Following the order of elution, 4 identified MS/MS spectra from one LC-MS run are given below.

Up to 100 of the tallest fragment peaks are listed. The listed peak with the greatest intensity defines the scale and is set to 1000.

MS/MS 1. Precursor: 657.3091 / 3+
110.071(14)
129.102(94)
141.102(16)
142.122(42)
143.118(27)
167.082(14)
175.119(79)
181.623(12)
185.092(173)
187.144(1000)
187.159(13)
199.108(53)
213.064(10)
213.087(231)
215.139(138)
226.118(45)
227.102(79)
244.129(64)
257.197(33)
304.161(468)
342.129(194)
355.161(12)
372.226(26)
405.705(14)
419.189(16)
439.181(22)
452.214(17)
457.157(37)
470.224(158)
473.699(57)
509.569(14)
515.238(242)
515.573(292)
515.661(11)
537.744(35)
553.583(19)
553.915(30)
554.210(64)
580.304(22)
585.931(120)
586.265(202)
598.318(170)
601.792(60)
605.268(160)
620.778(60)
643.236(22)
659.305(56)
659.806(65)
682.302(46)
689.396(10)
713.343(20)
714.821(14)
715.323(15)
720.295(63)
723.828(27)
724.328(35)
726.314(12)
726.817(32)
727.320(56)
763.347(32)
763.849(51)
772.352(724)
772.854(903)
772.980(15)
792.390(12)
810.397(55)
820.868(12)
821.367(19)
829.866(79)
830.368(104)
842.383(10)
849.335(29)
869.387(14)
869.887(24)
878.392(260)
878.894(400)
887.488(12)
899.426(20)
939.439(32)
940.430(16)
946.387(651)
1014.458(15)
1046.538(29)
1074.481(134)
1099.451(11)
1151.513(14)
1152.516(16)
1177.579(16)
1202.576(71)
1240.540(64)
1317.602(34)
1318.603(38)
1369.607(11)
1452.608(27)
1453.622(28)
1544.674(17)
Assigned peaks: 175.119 y1+, 185.092 int(PD-CO), 187.144 a2+, 199.108 int(PE-CO), 213.087 int(PD), 215.139 b2+, 227.102 int(PE), 244.129 int(DK), 257.197 int(KK), 304.161 y2+, 342.129 int(DPE), 372.226 int(DKK), 419.189 y3+, 439.181 int(PDPE), 457.157 int(DPED), 470.224 int(PEDK), 473.699 y7++, 537.744 y8++, 553.583 y13+++, 553.915 y13+++ iso1, 554.210 int(PDPED), 585.931 y14+++, 586.265 y14+++ iso1, 598.318 int(PEDKK), 601.792 y9++, 605.268 y4+, 643.236 int(PEDWD), 659.305 y10++, 659.806 y10++ iso1, 682.302 int(PDPEDK), 714.821 y11-H2O++, 715.323 y11-H2O++ iso1, 720.295 y5+, 723.828 y11++, 724.328 y11++ iso1, 763.347 y12-H2O++, 763.849 y12-H2O++ iso1, 772.352 y12++, 772.854 y12++ iso1, 820.868 y13-H2O++, 821.367 y13-H2O++ iso1, 829.866 y13++, 830.368 y13++ iso1, 849.335 y6+, 869.387 y14-H2O++, 869.887 y14-NH3++, 878.392 y14++, 878.894 y14++ iso1, 946.387 y7+, 1074.481 y8+, 1202.576 y9+, 1317.602 y10+, 1318.603 y10+ iso1
Proposed peptide: TIPDPEDKKPEDWDER
Estimated probability: 0.99
Chemical formula: C85H128N22O32
Share of listed intensity explained: 83%
Measured neutral mass: 1968.905 Da

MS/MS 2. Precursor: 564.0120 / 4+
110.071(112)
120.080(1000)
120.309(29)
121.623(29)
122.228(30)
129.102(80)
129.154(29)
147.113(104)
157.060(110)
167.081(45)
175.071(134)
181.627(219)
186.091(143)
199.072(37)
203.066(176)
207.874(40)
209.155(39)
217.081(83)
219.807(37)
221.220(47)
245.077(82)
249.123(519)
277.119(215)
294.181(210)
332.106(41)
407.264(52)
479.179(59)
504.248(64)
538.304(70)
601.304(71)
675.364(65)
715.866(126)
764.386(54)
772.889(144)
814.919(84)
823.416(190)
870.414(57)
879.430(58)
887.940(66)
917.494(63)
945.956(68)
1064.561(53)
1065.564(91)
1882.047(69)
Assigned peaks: 110.071 imm. H, 120.080 imm. F, 129.102 y1-H2O+, 147.113 y1+, 175.071 int(SD-CO), 199.072 int(ES-H2O), 203.066 int(SD), 217.081 int(ES), 245.077 int(DE), 249.123 a2+, 277.119 b2+, 294.181 y2+, 407.264 y3+, 479.179 b4+, 538.304 y4+, 601.304 y9++, 675.364 y5+, 715.866 y12++, 764.386 y13-NH3++, 772.889 y13++, 823.416 y14++, 879.430 y15-NH3++, 887.940 y15++, 917.494 y7+, 1064.561 y8+
Proposed peptide: FESDETNGTAHFLEHMIFK
Estimated probability: 0.99
Chemical formula: C101H145N25O32S
Share of listed intensity explained: 75%
Measured neutral mass: 2252.019 Da

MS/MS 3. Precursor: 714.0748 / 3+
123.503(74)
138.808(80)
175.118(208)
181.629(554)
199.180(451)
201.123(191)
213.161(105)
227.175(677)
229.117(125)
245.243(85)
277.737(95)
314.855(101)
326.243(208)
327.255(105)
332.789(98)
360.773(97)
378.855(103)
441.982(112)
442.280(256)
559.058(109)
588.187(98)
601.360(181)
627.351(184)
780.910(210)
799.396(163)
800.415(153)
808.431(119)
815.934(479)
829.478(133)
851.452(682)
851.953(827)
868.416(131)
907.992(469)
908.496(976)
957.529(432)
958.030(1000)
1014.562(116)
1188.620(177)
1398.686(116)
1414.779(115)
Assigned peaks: 175.118 y1+, 199.180 a2+, 227.175 b2+, 326.243 b3+, 601.360 y5+, 815.934 y14++, 829.478 y7+, 851.452 y15++, 851.953 y15++ iso1, 907.992 y16++, 908.496 y16++ iso1, 957.529 y17++, 1188.620 y10+
Proposed peptide: ILVLAATNRPFDLDEAIIR
Estimated probability: 0.90
Chemical formula: C97H162N26O28
Share of listed intensity explained: 56%
Measured neutral mass: 2139.203 Da

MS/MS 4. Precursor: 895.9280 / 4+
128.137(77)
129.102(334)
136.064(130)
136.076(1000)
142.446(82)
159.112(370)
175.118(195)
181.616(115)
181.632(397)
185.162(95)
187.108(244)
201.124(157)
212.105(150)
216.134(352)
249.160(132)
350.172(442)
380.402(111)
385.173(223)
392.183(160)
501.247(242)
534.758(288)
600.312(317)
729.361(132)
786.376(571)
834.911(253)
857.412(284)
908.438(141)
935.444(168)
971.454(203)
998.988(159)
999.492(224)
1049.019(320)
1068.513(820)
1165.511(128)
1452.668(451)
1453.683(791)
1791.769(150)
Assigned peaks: 136.076 imm. Y, 159.112 a2+, 175.118 y1+, 187.108 b2+, 201.124 int(SI), 212.105 int(PN), 216.134 int(SK), 350.172 b3+, 385.173 y6-NH3++, 392.183 int(YID), 501.247 y3+, 534.758 y9++, 600.312 y4+, 729.361 y5+, 786.376 y6+, 857.412 y7+, 971.454 y8+, 998.988 y18++, 999.492 y18++ iso1, 1068.513 y9+, 1165.511 y10-H2O+, 1452.668 y13+, 1453.683 y13+ iso1
Proposed peptide: SVYIDSTNVDDYLVESISKPATDPNAGEVYYR
Estimated probability: 0.90
Chemical formula: C158H238N38O57
Share of listed intensity explained: 76%
Measured neutral mass: 3579.683 Da

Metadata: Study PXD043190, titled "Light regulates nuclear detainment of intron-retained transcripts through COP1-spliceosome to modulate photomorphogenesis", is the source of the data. The origin of the sample is Arabidopsis thaliana. Recorded for this sample: genotype: DCS3 overexpression (HA tag); treatment: immunoprecipitation bait DCS3 (HA tag). The protease used was trypsin. Data were collected with HCD fragmentation on Orbitrap Fusion.